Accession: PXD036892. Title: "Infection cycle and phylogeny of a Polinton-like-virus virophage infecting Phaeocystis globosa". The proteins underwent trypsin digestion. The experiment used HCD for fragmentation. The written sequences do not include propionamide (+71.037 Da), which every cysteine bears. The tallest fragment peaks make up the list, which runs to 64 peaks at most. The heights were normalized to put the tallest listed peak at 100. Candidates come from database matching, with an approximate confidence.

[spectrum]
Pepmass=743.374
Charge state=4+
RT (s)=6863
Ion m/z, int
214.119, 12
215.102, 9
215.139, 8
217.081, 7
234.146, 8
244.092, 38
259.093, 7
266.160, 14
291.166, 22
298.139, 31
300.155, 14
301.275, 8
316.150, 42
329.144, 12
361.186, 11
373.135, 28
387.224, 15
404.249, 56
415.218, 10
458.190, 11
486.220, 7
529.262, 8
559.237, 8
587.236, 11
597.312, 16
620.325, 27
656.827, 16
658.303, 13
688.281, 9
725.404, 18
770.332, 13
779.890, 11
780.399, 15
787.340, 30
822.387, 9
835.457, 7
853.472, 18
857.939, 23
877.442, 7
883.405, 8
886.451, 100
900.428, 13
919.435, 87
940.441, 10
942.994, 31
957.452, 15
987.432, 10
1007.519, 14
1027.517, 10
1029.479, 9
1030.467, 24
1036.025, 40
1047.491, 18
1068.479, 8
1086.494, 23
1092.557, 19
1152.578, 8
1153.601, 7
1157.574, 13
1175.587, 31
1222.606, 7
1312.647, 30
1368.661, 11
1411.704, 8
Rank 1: VTDVNEELGEIGGVFVHKQPSDTDLGSK
Assignment confidence: 0.99
Calculated mass: 2969.4618 Da | Explained intensity: 86% | Neutral mass: 2969.467 Da | Order taken from the database: V1-D3, G13-V14, S21-D22, T23-D24, S27-K28
Assigned peaks:
y17++: 886.45
y9: 919.44
y4: 404.25
b3: 316.15
y20++: 1036.03
int. NE: 244.09
y18++: 942.99
b3-H2O: 298.14
y11: 1175.59
b7: 787.34
y12: 1312.65
int. NEE: 373.14
y6: 620.33
y10-NH3: 1030.47
y16++: 857.94
b10: 1086.49
y3: 291.17
y21++: 1092.56
y10: 1047.49
y12++: 656.83
y14++ M+1: 780.40
b9: 957.45
y4-NH3: 387.22
y19++: 1007.52
int. ELG: 300.16
int. HK: 266.16
b6: 658.30
b8: 900.43
y11-H2O: 1157.57
int. VN: 214.12
int. DVN: 329.14
int. GGVF: 361.19
y14++: 779.89
int. DVNE: 458.19
y20-NH3++: 1027.52
b4: 415.22
y10-H2O: 1029.48
y8: 822.39
int. DV: 215.10
y2: 234.15
b10-H2O: 1068.48
b8-NH3: 883.41
b5: 529.26
y13: 1411.70
int. NEEL: 486.22
int. EE: 259.09
int. TD: 217.08
y17-H2O++: 877.44